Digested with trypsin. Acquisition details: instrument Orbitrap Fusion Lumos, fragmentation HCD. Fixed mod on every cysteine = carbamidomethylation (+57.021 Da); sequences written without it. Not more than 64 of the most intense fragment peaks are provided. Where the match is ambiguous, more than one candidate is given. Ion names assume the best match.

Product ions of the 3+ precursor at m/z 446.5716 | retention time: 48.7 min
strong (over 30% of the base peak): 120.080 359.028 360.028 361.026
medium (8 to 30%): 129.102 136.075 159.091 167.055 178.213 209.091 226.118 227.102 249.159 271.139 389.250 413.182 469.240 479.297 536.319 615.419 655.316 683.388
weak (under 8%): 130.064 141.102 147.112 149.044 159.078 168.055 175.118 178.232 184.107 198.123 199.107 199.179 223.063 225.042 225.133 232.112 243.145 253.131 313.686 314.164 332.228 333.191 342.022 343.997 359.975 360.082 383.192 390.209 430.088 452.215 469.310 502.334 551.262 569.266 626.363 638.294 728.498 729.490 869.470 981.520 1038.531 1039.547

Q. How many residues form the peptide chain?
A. 9 amino acid residues.

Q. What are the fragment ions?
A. 120.080 Imm-F, 129.102 y1-H2O, 147.112 y1, 159.091 Imm-W, 225.133 b2-H2O, 226.118 b2-NH3, 243.145 b2, 389.250 y2, 413.182 int. PEW, 452.215 b4-NH3, 469.240 b4, 536.319 y3, 638.294 b5-NH3, 655.316 b5, 683.388 y4, 869.470 y5

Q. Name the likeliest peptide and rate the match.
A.
1) NKPEWFFK[GG]K (confident, 99%)

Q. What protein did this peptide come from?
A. Glutathione S-transferase omega-1 (GSTO1, P78417), residues 58 to 66.

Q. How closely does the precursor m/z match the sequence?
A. The m/z calculates to 446.5715, so the error is +0.1 ppm.